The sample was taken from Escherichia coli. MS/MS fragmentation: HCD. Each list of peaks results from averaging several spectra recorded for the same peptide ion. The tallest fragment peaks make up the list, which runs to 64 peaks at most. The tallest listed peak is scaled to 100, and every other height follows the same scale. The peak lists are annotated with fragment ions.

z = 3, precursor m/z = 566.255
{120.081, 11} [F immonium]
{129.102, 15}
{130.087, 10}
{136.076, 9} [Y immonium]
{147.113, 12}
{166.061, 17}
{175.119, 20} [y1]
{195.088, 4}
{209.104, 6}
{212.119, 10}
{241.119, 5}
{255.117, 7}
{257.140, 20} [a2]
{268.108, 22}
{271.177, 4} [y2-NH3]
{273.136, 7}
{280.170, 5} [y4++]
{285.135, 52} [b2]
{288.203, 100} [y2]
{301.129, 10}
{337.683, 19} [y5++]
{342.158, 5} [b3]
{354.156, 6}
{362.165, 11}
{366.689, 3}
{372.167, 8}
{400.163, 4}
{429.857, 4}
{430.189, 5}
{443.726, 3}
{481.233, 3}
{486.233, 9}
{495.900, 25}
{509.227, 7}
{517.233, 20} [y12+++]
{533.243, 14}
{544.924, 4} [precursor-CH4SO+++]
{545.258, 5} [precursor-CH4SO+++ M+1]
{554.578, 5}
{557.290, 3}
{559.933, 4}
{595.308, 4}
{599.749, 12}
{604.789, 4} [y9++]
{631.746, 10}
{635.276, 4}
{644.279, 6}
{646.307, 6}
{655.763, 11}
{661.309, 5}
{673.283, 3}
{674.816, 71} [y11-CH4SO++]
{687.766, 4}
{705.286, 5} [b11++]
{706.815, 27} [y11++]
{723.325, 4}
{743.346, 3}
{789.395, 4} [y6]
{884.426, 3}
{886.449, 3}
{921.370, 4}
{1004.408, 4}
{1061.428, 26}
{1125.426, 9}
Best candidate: FHGM(+15.99)YQQDDRDIR
Match confidence: confident, 99%
Other candidates: n/a
Modified residues: oxidation on M4
Calculated mass: 1695.7424 Da
From protein: Sulfite reductase [NADPH] hemoprotein beta-component (cysI, P17846)